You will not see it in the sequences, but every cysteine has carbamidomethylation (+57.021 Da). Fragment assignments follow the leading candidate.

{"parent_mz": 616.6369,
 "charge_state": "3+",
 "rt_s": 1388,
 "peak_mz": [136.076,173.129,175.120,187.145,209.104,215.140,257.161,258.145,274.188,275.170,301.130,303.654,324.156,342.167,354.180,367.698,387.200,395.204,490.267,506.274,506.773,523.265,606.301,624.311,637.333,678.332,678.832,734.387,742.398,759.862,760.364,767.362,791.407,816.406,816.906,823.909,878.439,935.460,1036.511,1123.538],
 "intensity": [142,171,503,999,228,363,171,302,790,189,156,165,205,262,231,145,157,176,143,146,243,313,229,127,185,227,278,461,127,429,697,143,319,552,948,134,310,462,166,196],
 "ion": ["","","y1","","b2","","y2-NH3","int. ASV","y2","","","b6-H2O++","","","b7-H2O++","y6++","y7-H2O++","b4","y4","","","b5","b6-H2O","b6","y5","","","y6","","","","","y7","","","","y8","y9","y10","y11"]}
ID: HASVQTTSTGSGPFTDVR
P(correct): 0.99
Formula: C77H122N24O29
Monoisotopic mass: 1846.8810 Da
Error: +4.3 ppm
Matched intensity: 47%
Observed mass: 1846.889 Da

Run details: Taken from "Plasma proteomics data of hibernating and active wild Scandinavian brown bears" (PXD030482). This sample is of Ursus arctos arctos origin. EDTA plasma denatured with deoxycholate, reduced, alkylated, 50K MWCO filtration, permeate trypsin digested, StageTip desalted; nanoLC (C18, 60 min gradient) Q Exactive HF, data-dependent top-20 HCD, positive mode. Sample conditions: material: blood plasma (EDTA); extract: 50K MWCO filter permeate. Peptides were produced with trypsin as the protease. Instrument used: Q Exactive HF. Fragmentation used: HCD.